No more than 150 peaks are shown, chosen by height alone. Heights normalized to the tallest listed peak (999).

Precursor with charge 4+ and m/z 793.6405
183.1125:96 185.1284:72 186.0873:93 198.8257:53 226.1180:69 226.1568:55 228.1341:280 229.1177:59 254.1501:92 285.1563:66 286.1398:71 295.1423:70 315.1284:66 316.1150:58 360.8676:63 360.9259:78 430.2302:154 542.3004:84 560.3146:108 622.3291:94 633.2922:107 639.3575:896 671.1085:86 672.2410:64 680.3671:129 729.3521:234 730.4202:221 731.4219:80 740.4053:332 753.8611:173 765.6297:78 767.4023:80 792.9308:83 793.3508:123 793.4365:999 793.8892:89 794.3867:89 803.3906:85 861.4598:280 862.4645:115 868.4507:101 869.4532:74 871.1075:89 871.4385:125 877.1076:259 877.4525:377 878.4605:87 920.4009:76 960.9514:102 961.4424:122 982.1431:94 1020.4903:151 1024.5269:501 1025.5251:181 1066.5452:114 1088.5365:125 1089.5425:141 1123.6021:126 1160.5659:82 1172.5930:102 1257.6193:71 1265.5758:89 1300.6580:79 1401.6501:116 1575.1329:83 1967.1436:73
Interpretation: INAEDPEHMFRPSPGEIQVFHTPGGPGVR
Estimated probability: 90%
Close rivals: nothing close
Modifications: none | Chemical formula: C140H211N41O42S | Theoretical neutral mass: 3170.5356 Da | Mass error: -0.9 ppm | Intensity explained: 36% | Bonds covered: 8 of 28 | Protein match: Biotin carboxylase (accC, Q8KG13) | Organism: Chlorobaculum tepidum | Stretches of unproven order: I1-N2, A3-D5, P6-I17, F20-H21, G24-R29
Ions assigned:
- y7, 639.3575
- y10, 1024.5269
- y8, 740.4053
- b2, 228.1341
- y24(3+), 877.1076
- y10 iso1, 1025.5251
- y9-H2O(2+), 430.2302
- y11, 1123.6021
- b17(2+), 960.9514
- y7-NH3, 622.3291
- y27(3+), 982.1431
- internal-NA, 186.0873
- internal-PGV, 254.1501
- y6, 542.3004
- y23-H2O(2+), 1257.6193
- internal-NAE, 315.1284
- internal-AED, 316.1150

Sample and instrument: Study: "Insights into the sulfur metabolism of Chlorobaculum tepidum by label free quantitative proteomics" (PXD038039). Biological source: Chlorobaculum tepidum TLS. Enzyme: trypsin. Fragmented using HCD.